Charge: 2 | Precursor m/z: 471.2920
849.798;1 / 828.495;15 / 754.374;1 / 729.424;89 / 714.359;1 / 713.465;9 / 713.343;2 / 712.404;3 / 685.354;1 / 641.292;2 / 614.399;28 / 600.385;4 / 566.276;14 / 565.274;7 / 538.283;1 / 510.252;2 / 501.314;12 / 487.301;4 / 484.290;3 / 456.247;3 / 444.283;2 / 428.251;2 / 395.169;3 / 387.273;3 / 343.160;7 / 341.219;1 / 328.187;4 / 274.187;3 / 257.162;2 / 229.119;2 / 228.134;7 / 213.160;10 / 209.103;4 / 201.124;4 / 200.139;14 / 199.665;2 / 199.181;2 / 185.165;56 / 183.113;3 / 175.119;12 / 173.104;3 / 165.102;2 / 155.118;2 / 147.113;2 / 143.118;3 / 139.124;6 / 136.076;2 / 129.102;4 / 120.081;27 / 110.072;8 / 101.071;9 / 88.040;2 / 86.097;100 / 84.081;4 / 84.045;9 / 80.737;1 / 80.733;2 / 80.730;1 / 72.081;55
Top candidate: LVDLNIVR
Certainty: 99%
Mods: none | Intensity explained: 74% | Cleavages seen: 7 of 7 | Species: Schistosoma mansoni | Precursor neutral mass: 940.569 Da | Order taken from the database: none
Marked peaks:
849.798;1 = unassigned / 828.495;15 = y(7) / 754.374;1 = unassigned / 729.424;89 = y(6) / 714.359;1 = unassigned / 713.465;9 = unassigned / 713.343;2 = unassigned / 712.404;3 = y(6)-NH3 / 685.354;1 = unassigned / 641.292;2 = unassigned / 614.399;28 = y(5) / 600.385;4 = unassigned / 566.276;14 = unassigned / 565.274;7 = unassigned / 538.283;1 = b(5)-NH3 / 510.252;2 = unassigned / 501.314;12 = y(4) / 487.301;4 = unassigned / 484.290;3 = y(4)-NH3 / 456.247;3 = internal-DLNI / 444.283;2 = unassigned / 428.251;2 = unassigned / 395.169;3 = unassigned / 387.273;3 = y(3) / 343.160;7 = internal-DLN / 341.219;1 = internal-LNI / 328.187;4 = b(3) / 274.187;3 = y(2) / 257.162;2 = y(2)-NH3 / 229.119;2 = internal-DL / 228.134;7 = internal-LN / 213.160;10 = b(2) / 209.103;4 = unassigned / 201.124;4 = internal-DL-CO / 200.139;14 = internal-LN-CO / 199.665;2 = unassigned / 199.181;2 = unassigned / 185.165;56 = a(2) / 183.113;3 = unassigned / 175.119;12 = y(1) / 173.104;3 = unassigned / 165.102;2 = unassigned / 155.118;2 = unassigned / 147.113;2 = unassigned / 143.118;3 = unassigned / 139.124;6 = unassigned / 136.076;2 = unassigned / 129.102;4 = unassigned / 120.081;27 = unassigned / 110.072;8 = unassigned / 101.071;9 = unassigned / 88.040;2 = immonium D / 86.097;100 = immonium L/I / 84.081;4 = unassigned / 84.045;9 = unassigned / 80.737;1 = unassigned / 80.733;2 = unassigned / 80.730;1 = unassigned / 72.081;55 = immonium V

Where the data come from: Species sampled: Schistosoma mansoni. Conditions of this sample: material: esophageal fragment; time: adult, 45 days after mouse infection. The enzyme used for digestion was trypsin.